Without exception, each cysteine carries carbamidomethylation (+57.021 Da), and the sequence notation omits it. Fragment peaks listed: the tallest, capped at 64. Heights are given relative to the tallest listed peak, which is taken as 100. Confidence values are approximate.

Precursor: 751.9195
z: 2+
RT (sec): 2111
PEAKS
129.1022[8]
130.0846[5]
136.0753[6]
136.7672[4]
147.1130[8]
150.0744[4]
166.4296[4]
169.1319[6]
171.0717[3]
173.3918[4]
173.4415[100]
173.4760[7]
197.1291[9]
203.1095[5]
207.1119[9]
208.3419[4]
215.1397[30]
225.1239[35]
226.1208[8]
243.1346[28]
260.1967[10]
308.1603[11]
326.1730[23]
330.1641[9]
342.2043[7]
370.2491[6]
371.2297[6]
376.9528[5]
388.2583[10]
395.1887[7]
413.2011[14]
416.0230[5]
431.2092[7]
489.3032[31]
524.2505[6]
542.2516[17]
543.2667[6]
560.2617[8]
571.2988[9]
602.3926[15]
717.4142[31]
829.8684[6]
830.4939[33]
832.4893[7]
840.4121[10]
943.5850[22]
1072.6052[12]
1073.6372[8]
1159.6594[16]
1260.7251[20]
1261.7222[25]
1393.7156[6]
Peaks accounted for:
y1 147.1130
y2 260.1967
y3 388.2583
y4 489.3032
y5 602.3926
y6 717.4142
y7 830.4939
y8 943.5850
y9 1072.6052
y10 1159.6594
y11 1260.7251
b2 243.1346
b4 431.2092
b5 560.2617
y1-H2O 129.1022
y1-NH3 130.0846
y3-NH3 371.2297
b2-H2O 225.1239
b3-H2O 326.1730
b4-H2O 413.2011
b5-H2O 542.2516
a2 215.1397
internal SEL 330.1641
internal LLD 342.2043
y11+i 1261.7222
Matches: {"(ac)-VTTSELLDITQLK": "85%", "something else": "15%"}
Mods: acetylation on the N-terminus | Bond coverage: 11 of 12 | Protein match: Outer membrane protein, OMP85 family (HMPREF0397_1768, D5REY3) | Protein positions: 137-149 | Taxon: Fusobacterium nucleatum | Precursor neutral mass: 1501.824 Da | Order not fixed by the main ion series: V1-T2

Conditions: Origin (species): Fusobacterium nucleatum subsp. nucleatum ATCC 23726. The sample: strain: ATCC 23726. The peptides come from proteins digested with trypsin. Spectra were acquired by HCD fragmentation; the instrument was Orbitrap Fusion.